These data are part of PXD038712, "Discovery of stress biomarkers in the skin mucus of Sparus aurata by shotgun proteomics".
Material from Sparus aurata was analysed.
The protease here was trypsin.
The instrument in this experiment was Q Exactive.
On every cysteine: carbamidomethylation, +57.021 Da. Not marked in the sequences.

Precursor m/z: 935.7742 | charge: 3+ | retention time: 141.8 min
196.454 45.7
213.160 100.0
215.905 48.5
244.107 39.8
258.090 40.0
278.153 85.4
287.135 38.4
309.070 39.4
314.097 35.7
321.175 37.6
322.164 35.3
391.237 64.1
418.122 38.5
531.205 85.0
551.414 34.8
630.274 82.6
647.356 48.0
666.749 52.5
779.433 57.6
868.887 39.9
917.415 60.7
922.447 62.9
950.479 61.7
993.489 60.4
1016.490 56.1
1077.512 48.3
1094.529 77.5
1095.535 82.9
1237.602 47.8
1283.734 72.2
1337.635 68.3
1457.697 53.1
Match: LVSSPCCIVTSTYGWTANMER[Deamidated]IMK [90%]
Modified residues: citrullination on R21 | Formula: C120H193N31O38S4 | Precursor error: +0.1 ppm | Matched intensity: 56% | Bond coverage: 9 of 23 | Measured neutral mass: 2804.301 Da | Stretches of unproven order: L1-V2, S3-I8, T10-Y13, G14-W15, N18-R21, M23-K24
Fragment ions: 213.160: b2, 278.153: y2, 287.135: TAN internal, 391.237: y3, 418.122: PCC internal, 531.205: PCCI internal, 630.274: PCCIV internal, 917.415: b8, 922.447: y7, 993.489: y8, 1016.490: b9, 1077.512: y9-17, 1094.529: y9, 1095.535: y9+i, 1337.635: y11